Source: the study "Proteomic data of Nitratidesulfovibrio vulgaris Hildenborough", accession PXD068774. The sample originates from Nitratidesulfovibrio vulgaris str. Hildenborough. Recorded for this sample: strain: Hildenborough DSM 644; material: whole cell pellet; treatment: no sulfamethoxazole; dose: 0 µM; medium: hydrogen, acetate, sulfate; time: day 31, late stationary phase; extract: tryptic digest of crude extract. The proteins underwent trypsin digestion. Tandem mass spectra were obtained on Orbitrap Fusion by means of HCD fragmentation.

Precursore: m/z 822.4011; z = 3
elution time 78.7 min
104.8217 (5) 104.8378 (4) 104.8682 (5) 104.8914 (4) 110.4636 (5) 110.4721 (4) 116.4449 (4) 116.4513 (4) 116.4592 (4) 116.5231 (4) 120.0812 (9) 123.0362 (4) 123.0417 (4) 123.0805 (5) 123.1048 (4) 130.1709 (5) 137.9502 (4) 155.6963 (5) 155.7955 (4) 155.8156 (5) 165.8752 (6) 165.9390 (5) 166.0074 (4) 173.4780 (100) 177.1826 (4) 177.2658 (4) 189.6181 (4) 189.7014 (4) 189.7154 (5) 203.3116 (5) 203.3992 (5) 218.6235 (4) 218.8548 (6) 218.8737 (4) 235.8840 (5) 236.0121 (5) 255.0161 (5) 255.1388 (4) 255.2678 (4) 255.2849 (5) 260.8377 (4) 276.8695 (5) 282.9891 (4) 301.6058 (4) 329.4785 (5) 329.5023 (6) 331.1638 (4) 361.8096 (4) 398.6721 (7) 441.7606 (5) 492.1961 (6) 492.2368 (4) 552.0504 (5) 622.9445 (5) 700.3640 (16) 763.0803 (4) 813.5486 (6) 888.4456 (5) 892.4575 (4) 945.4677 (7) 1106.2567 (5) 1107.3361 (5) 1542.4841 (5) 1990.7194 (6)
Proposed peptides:
1. TGATPVFTDVDPATFGTSPEAVER (prob. 60%)
Annotation: y6 at 700.3640, y8 at 888.4456, y9 at 945.4677, b4 at 331.1638, Imm-F at 120.0812